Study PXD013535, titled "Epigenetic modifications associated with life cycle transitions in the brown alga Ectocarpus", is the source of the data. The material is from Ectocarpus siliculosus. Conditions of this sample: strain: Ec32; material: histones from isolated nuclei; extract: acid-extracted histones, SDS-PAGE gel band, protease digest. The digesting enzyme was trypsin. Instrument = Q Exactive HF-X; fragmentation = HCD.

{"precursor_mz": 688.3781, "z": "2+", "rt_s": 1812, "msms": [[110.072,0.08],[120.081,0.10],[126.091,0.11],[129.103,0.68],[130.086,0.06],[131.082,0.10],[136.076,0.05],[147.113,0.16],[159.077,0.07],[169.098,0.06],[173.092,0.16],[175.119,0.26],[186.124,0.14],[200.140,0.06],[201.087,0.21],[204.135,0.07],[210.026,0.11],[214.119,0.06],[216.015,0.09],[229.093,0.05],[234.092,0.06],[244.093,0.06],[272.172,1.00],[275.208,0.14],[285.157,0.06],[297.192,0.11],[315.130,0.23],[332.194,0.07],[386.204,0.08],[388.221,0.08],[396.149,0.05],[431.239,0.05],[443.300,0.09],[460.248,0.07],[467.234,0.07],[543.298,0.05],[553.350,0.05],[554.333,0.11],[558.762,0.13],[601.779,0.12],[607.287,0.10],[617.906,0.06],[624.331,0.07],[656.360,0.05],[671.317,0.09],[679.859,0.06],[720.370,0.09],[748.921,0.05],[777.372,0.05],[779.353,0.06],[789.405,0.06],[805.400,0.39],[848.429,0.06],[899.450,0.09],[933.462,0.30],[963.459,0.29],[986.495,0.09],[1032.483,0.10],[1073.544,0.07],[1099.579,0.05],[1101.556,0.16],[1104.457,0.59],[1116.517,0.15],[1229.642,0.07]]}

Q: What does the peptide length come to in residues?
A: 11 residues.

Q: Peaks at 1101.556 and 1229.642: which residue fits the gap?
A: Gap: 128.086 | Match: lysine (K) | Residue mass: 128.095

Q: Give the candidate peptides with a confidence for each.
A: VRTWFDQPAKK
Confidence: 0.99

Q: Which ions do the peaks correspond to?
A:
| m/z | ion |
|---|---|
| 129.103 | y1-H2O |
| 805.400 | b6 |
| 933.462 | b7 |
| 1101.556 | b9 |
| 147.113 | y1 |
| 275.208 | y2 |
| 554.333 | y5-NH3 |
| 297.192 | PAK internal |
| 120.081 | immonium F |
| 443.300 | y4 |
| 467.234 | b7^2+ |
| 1229.642 | b10 |
| 130.086 | y1-NH3 |
| 679.859 | parent-NH3^2+ |
| 543.298 | b4 |

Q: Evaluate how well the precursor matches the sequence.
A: We calculate m/z 688.3777, so the error is +0.6 ppm.

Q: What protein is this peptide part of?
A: 60S ribosomal protein L13 (Esi_0084_0036, D7G7K6), residues 21 to 31.